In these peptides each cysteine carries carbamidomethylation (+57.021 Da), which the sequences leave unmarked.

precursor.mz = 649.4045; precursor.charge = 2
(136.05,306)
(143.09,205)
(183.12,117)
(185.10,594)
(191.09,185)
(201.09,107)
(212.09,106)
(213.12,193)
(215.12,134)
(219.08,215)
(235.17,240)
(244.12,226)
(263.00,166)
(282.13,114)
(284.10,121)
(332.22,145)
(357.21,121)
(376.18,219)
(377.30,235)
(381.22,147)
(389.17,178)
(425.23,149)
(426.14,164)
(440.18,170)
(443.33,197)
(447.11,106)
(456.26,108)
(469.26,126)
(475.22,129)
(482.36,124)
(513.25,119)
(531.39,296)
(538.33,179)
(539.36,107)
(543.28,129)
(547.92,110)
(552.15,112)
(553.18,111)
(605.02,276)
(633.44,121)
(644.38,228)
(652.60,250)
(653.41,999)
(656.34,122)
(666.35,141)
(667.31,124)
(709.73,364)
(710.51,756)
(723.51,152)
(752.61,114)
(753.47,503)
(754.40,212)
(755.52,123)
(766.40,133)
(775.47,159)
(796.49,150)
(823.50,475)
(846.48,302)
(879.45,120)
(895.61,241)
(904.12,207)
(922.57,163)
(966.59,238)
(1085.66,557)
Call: VIYVLPMLTIK(+8) [very high]
Mods: a heavy SILAC label on K11
Formula: C57[13C]6H108N10[15N]2O14S
Mass error: -2.0 ppm
Explained intensity: 27%
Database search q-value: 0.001
Protein: Leucine--tRNA ligase, cytoplasmic (LARS1, Q9P2J5)
Protein's organism: Homo sapiens
Neutral mass: 1296.794 Da
Assignments: imm(Y) = 136.05, a2 = 185.10, b2 = 213.12, b3 = 376.18, b4 = 475.22, y4 = 482.36, y9 2+ = 543.28, y6 = 710.51, y7 = 823.50, y8 = 922.57, y9 = 1085.66

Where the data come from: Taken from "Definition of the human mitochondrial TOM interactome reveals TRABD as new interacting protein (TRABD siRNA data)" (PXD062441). The sample derives from Homo sapiens. SILAC-labelled HEK293 Flp-In T-REx cells, siRNA knockdown for 72 h, equal lysate amounts mixed, urea lysis, reduction/alkylation, tryptic in-solution digestion; Vanquish Neo UHPLC coupled to Orbitrap Ascend Tribrid. Sample conditions: strain: HEK293 Flp-In T-REx; material: whole cell lysate; medium: SILAC DMEM high glucose with 10% dialyzed FBS; time: 72 h after siRNA transfection; silac mix: TRABD siRNA versus non-targeting siRNA. Enzyme: trypsin. Instrument = Orbitrap Ascend; fragmentation = HCD. MS2 resolution: low (0.5 m/z tolerance).